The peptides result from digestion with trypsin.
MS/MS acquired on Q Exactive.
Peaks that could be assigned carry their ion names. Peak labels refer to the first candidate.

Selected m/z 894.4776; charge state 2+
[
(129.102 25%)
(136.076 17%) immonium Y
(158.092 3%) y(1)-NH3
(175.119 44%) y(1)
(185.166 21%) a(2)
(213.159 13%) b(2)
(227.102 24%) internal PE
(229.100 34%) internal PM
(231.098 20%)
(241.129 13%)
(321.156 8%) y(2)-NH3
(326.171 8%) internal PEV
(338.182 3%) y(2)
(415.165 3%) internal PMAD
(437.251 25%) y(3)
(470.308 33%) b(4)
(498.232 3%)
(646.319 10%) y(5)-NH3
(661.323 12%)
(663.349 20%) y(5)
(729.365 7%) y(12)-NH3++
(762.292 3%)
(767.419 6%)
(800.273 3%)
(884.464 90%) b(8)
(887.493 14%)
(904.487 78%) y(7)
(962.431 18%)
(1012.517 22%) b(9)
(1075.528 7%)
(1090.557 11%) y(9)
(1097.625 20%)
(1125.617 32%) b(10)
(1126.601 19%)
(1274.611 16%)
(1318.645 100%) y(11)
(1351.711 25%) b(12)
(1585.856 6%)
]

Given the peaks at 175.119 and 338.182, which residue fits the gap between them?
A gap of 163.063 fits tyrosine (Y), residue mass 163.063.

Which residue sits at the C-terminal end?
Arginine, symbol R.

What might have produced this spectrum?
VLTRPMADQLPEVYR (firm, 99%)